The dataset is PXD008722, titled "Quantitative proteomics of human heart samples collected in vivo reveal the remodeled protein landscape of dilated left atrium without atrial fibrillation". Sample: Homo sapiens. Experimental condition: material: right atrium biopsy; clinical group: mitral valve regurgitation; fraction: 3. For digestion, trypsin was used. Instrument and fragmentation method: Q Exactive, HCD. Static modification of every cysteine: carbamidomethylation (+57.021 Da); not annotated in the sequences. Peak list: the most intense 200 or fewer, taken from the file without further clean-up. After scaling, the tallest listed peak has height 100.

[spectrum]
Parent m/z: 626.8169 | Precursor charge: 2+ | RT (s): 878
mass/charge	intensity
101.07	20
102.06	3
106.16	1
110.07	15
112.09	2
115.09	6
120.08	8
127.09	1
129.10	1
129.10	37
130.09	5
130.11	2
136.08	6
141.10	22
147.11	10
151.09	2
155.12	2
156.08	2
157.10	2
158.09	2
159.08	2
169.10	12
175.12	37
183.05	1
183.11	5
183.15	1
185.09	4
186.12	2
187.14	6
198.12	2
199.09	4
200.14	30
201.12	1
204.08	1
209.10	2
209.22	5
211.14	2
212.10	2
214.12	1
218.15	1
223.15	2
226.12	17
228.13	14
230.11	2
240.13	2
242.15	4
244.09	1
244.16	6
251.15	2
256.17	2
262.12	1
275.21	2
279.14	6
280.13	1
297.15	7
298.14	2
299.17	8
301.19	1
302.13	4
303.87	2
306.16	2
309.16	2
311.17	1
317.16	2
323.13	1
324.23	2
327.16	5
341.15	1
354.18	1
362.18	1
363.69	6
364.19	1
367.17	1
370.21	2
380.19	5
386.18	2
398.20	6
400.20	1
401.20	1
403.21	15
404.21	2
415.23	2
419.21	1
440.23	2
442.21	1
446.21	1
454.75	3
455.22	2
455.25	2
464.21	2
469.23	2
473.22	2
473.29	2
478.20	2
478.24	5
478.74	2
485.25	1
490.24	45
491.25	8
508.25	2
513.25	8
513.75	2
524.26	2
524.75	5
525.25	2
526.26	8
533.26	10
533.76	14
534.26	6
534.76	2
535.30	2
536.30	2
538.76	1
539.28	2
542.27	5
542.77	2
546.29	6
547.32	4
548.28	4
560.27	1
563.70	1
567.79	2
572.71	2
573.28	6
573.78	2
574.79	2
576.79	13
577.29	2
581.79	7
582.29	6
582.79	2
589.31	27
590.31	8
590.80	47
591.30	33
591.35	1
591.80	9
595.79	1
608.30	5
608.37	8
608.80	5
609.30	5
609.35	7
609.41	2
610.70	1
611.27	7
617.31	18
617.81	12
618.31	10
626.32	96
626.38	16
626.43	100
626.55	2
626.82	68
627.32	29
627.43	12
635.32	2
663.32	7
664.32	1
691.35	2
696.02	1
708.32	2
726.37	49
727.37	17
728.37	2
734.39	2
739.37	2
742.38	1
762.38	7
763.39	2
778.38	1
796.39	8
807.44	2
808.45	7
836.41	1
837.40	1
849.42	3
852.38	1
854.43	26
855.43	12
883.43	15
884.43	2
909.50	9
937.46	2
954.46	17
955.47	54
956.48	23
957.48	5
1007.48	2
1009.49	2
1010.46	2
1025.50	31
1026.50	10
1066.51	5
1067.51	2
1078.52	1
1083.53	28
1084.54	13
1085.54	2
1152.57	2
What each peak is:
- y1 +R, 175.12
- y4 +SSD, 464.21
- y5 +F, 611.27
- y6 +K, 739.37
- y7 +G, 796.39
- y8 +S, 883.43
- y8++, 442.21
- y9 +A, 954.46
- y10 +A, 1025.50
- y10++, 513.25
- b2 +NI, 228.13
- b3 +A, 299.17
- b4 +A, 370.21
- b11, 1078.52
- y1-NH3, 158.09
- y7-H2O, 778.38
- y10-H2O, 1007.48
- a2, 200.14
- precursor++, 626.82
- int. AAS-H2O, 212.10
- int. AAS, 230.11
- int. IAA, 256.17
- imm R-NH3, 112.09
- imm F, 120.08
- y10++ iso1, 513.75
- precursor++ iso1, 627.32
- y8 iso1, 884.43
- y10 iso1, 1026.50
Leading candidate: NIAASGKFSSDR
How sure: 99%
Close rivals: none
Modified residues: none; Molecular formula: C52H85N17O19; Calculated monoisotopic mass: 1251.6208 Da; Precursor error: -1.2 ppm; Explained intensity: 20%; Cleavages seen: 8 of 11; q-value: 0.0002; From protein: Glycogen phosphorylase, liver form (PYGL, P06737); Protein positions: 805-816; Organism: Homo sapiens